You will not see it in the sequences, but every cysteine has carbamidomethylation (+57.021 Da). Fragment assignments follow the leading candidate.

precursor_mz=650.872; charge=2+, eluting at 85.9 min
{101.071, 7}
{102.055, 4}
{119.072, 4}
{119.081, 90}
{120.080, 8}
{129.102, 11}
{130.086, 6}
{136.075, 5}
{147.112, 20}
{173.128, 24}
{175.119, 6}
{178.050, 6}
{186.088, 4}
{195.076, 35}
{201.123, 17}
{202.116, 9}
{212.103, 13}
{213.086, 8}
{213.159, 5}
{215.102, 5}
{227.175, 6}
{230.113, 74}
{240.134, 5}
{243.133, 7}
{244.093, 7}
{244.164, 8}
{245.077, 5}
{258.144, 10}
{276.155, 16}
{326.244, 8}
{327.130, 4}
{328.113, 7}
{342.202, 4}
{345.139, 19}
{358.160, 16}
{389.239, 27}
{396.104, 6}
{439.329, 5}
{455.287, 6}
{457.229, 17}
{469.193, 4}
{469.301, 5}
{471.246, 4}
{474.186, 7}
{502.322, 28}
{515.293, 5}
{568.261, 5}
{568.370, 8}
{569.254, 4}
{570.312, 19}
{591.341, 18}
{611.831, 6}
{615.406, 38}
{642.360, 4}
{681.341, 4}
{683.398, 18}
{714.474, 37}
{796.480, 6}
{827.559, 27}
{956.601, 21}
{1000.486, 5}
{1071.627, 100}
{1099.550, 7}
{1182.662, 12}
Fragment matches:
* 147.112 = y1 +K
* 276.155 = y2 +E
* 389.239 = y3 +L
* 502.322 = y4 +L
* 615.406 = y5 +L
* 714.474 = y6 +V
* 827.559 = y7 +L
* 956.601 = y8 +E
* 1071.627 = y9 +D
* 230.113 = b2 +TQ
* 345.139 = b3 +D
* 474.186 = b4 +E
* 129.102 = y1-18
* 130.086 = y1-17
* 258.144 = y2-18
* 1182.662 = y10-17
* 591.341 = y10-18(2+)
* 212.103 = b2-18
* 213.086 = b2-17
* 327.130 = b3-18
* 328.113 = b3-17
* 569.254 = b5-18
* 202.116 = a2
* 642.360 = parent-17(2+)
* 213.159 = int LV
* 227.175 = int LL
* 243.133 = int EL
* 244.093 = int QD
* 245.077 = int DE
* 326.244 = int LVL
* 342.202 = int ELV
* 358.160 = int DEL
* 439.329 = int LVLL
* 455.287 = int ELVL
* 457.229 = int DELV
* 469.301 = int LLLE
* 101.071 = immonium Q
* 102.055 = immonium E
Proposed sequence: TQDELVLLLEK, probability 99%
PTMs: none; Elemental formula: C58H101N13O20; Cleavages seen: 9 of 10; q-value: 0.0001; Taxon: Marchantia polymorpha; Residues whose order the peaks leave open: T1-Q2

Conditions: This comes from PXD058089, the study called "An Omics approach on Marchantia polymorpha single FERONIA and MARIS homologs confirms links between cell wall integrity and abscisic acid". Species sampled: Marchantia polymorpha. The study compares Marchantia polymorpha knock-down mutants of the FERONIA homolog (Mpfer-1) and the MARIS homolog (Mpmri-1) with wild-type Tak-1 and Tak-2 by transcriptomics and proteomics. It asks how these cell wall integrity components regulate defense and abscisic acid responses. Digestion was done with trypsin. The measurements used Q Exactive Plus as the mass spectrometer and HCD for fragmentation.